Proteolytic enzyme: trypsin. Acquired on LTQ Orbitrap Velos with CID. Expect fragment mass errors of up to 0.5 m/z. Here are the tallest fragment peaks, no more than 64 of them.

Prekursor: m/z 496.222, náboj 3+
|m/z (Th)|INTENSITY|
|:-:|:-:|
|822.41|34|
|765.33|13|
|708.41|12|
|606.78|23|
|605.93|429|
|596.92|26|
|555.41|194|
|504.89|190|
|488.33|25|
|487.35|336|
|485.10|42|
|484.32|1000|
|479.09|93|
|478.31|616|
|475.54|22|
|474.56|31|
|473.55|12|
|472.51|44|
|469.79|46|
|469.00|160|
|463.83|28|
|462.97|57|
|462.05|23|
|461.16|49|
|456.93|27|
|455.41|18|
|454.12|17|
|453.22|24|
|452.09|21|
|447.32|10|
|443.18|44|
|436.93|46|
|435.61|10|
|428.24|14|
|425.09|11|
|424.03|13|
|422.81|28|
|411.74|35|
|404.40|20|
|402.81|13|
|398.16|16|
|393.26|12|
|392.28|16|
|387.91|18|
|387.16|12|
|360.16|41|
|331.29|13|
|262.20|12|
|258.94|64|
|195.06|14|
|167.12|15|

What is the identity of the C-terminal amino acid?
The residue is arginine (R).

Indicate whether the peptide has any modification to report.
Modified: yes (oxidation on M2 and oxidation on M6).

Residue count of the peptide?
12 residues in total.

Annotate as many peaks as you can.
| m/z | ion |
|---|---|
| 504.89 | y8++ |
| 555.41 | y9++ |
| 605.93 | y10++ |
| 478.31 | b8++ |
| 360.16 | b3-H2O |
| 469.00 | b8-H2O++ |

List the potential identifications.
{"EM[Oxidation]TTSM[Oxidation]LEDNKR": 0.99}